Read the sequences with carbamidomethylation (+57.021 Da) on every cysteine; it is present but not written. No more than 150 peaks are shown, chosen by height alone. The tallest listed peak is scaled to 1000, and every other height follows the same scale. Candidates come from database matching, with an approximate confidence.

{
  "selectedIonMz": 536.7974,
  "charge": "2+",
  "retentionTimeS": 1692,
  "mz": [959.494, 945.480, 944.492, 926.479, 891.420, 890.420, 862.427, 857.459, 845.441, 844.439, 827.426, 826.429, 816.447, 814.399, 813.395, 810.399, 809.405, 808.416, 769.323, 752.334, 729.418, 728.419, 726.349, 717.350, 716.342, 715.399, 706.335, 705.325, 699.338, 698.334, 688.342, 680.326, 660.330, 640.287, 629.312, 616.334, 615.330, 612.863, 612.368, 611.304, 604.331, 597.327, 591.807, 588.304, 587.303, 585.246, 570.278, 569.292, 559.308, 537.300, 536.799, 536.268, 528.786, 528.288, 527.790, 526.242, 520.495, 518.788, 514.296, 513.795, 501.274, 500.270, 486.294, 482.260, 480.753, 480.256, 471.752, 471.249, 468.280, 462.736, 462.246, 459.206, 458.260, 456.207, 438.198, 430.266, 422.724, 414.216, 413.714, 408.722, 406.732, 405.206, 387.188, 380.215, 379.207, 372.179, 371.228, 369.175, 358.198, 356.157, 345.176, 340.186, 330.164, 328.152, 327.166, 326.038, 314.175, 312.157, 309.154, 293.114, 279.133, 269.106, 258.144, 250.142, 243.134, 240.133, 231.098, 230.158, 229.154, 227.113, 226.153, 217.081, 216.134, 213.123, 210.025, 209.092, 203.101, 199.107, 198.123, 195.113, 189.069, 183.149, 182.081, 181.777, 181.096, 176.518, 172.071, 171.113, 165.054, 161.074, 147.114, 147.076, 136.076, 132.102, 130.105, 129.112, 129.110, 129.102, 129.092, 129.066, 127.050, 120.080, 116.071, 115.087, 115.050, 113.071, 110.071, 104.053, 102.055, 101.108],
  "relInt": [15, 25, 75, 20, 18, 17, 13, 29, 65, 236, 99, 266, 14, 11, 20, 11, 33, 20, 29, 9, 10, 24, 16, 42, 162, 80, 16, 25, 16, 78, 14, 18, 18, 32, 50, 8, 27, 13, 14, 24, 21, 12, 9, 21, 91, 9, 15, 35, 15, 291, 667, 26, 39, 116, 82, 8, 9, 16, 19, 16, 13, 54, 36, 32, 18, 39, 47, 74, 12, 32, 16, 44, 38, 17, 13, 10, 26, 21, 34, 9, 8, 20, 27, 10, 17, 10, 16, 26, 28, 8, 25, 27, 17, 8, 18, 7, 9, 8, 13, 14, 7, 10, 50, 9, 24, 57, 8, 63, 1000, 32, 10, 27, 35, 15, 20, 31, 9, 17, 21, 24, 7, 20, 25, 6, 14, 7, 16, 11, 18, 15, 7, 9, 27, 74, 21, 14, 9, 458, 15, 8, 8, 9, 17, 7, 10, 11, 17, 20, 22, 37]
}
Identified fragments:
| m/z | ion |
|---|---|
| 132.102 | y1 +L |
| 229.154 | y2 +P |
| 358.198 | y3 +E |
| 486.294 | y4 +K |
| 615.330 | y5 +E |
| 728.419 | y6 +L |
| 857.459 | y7 +E |
| 944.492 | y8 +S |
| 216.134 | b2 +KS |
| 345.176 | b3 +E |
| 458.260 | b4 +L |
| 587.303 | b5 +E |
| 715.399 | b6 +K |
| 844.439 | b7 +E |
| 422.724 | b7^2+ |
| 471.249 | b8^2+ +P |
| 340.186 | y3-18 |
| 468.280 | y4-18 |
| 597.327 | y5-18 |
| 926.479 | y8-18 |
| 198.123 | b2-18 |
| 199.107 | b2-17 |
| 327.166 | b3-18 |
| 328.152 | b3-17 |
| 569.292 | b5-18 |
| 570.278 | b5-17 |
| 826.429 | b7-18 |
| 413.714 | b7-18^2+ |
| 462.246 | b8-18^2+ |
| 462.736 | b8-17^2+ |
| 101.108 | a1 |
| 430.266 | a4 |
| 559.308 | a5 |
| 816.447 | a7 |
| 527.790 | p-18^2+ |
| 528.288 | p-17^2+ |
| 536.799 | p^2+ |
| 217.081 | SE internal |
| 240.133 | EK-18 internal |
| 243.134 | EL internal |
| 258.144 | EK internal |
| 312.157 | SEL-18 internal |
| 330.164 | SEL internal |
| 369.175 | EKE-18 internal |
| 371.228 | LEK internal |
| 372.179 | ELE internal |
| 387.188 | EKE internal |
| 459.206 | SELE internal |
| 500.270 | ELEK internal |
| 102.055 | immonium E |
| 230.158 | y2 iso1 |
| 414.216 | b7-18^2+ iso1 |
| 471.752 | b8^2+ iso1 |
| 501.274 | ELEK internal iso1 |
| 528.786 | p-17^2+ iso1 |
| 537.300 | p^2+ iso1 |
| 588.304 | b5 iso1 |
| 616.334 | y5 iso1 |
| 729.418 | y6 iso1 |
| 827.426 | b7-18 iso1 |
| 845.441 | b7 iso1 |
Interpretation: KSELEKEPL
Posterior probability: 99%
Mods: none
Chemical formula: C47H81N11O17
Calculated mass: 1071.5812 Da
Cleavages seen: 8 of 8
From protein: Pleckstrin homology domain-containing family A member 1 (PLEKHA1, Q9HB21)
Probable co-eluting peptide: GGGMENM[Oxidation]GRF, 2+, precursor 536.22. Ions: b2 115.050, b3 172.071, y3 379.207, y4 526.242, y5 640.287, y6 769.323

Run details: Sample from Homo sapiens. The sample: material: prefrontal cortex, sarkosyl-insoluble filament extract; clinical group: FTLD-TDP type C; extract: sarkosyl-insoluble, chymotrypsin digest; fraction: 1. The enzyme used for digestion was chymotrypsin. Instrument = Q Exactive Plus; fragmentation = HCD.